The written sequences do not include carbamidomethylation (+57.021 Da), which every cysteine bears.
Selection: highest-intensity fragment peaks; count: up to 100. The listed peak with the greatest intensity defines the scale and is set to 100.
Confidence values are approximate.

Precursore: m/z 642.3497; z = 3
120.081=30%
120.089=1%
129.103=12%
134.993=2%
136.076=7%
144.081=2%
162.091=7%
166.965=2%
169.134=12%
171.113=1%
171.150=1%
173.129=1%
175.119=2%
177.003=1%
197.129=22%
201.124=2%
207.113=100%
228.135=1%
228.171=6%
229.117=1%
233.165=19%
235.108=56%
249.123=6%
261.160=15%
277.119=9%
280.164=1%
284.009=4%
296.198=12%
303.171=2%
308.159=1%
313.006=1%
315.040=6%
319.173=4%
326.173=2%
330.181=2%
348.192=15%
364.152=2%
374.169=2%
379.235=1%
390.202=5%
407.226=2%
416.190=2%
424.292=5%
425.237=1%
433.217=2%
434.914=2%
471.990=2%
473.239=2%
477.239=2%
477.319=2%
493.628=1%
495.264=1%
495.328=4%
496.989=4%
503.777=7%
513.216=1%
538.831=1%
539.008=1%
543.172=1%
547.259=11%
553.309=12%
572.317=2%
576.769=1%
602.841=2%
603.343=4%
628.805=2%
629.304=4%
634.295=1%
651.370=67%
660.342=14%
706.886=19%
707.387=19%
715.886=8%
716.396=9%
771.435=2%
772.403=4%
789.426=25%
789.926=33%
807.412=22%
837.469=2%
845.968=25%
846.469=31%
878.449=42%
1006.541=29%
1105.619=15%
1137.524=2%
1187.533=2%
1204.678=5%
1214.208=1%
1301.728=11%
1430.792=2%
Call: SFLFEPVVKAFLNNGSR (99%)
Modified residues: none
Formula: C90H137N23O24
Precursor error: +3.4 ppm
Protein: Serine/threonine-protein phosphatase 4 regulatory subunit 3A (PPP4R3A, Q6IN85)
Protein's organism: Homo sapiens
Precursor neutral mass: 1924.027 Da
Stretches of unproven order: S1-F2, G15-S16
Annotation: 120.08 [Imm-F], 169.13 [int. PV-CO], 175.12 [y1], 197.13 [int. PV], 207.11 [a2], 228.14 [int. LN], 228.17 [int. VK], 233.17 [int. FL-CO], 235.11 [b2], 249.12 [int. FE-CO], 261.16 [int. FL], 277.12 [int. FE], 296.20 [int. PVV], 308.16 [int. EPV-H2O], 319.17 [y3], 326.17 [int. EPV], 330.18 [b3-H2O], 348.19 [b3], 374.17 [int. FEP], 390.20 [int. LFE], 416.19 [y4-NH3], 424.29 [int. PVVK], 425.24 [int. EPVV], 433.22 [y4], 473.24 [int. FEPV], 495.26 [b4], 495.33 [int. PVVKA], 503.78 [y9^2+], 547.26 [y5], 553.31 [y10^2+], 602.84 [y11^2+], 651.37 [y12^2+], 660.34 [y6], 706.89 [y13-H2O^2+], 707.39 [y13-H2O^2+ isotope], 715.89 [y13^2+], 789.43 [y14^2+], 789.93 [y14^2+ isotope], 807.41 [y7], 845.97 [y15^2+], 846.47 [y15^2+ isotope], 878.45 [y8], 1006.54 [y9], 1105.62 [y10], 1204.68 [y11], 1301.73 [y12]

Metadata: The sample was prepared from Homo sapiens. The proteins had been digested by trypsin. Fragmentation: HCD.